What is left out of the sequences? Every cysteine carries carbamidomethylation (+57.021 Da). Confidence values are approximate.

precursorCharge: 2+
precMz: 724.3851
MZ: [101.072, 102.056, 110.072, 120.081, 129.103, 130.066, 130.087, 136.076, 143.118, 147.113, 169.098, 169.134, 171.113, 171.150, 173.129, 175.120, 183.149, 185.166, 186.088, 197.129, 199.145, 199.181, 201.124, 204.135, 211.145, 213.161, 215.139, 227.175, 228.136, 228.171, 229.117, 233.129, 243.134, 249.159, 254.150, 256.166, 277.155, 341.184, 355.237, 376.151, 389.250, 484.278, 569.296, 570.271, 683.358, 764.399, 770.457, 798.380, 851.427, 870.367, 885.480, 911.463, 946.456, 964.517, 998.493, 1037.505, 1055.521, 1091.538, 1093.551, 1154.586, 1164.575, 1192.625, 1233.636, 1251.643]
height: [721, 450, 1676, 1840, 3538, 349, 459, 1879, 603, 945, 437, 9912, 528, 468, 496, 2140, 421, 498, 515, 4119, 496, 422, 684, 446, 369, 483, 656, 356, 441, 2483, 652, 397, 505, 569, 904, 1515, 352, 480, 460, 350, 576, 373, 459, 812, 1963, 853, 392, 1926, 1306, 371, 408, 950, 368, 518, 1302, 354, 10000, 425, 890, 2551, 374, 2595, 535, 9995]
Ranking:
* PVPVGSLDITMYR, 99%
Mods: none; Calculated monoisotopic mass: 1446.7541 Da; Cleavages seen: 9 of 12; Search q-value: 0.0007; Species: Streptomyces rimosus; Neutral mass: 1446.756 Da; Stretches of unproven order: P1-V2, T10-Y12
Identified fragments:
m/z 136.076: immonium Y
m/z 169.134: a2
m/z 173.129: int(SL-CO)
m/z 175.120: y1
m/z 197.129: b2
m/z 201.124: int(SL)
m/z 215.139: int(IT)
m/z 229.117: int(LD)
m/z 254.150: int(PVG)
m/z 341.184: int(PVGS)
m/z 569.296: int(PVGSLD)
m/z 570.271: y4
m/z 683.358: y5
m/z 798.380: y6
m/z 911.463: y7
m/z 998.493: y8
m/z 1037.505: y9-H2O
m/z 1055.521: y9
m/z 1154.586: y10
m/z 1233.636: y11-H2O
m/z 1251.643: y11

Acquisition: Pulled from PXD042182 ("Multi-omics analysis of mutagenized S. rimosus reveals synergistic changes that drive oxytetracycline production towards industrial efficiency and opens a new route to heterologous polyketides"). The sample was obtained from Streptomyces rimosus subsp. rimosus. Sample details: material: cells. Proteins were digested with trypsin. The instrument used was Q Exactive HF. Charge deconvolution was applied to those fragments whose charge was readable.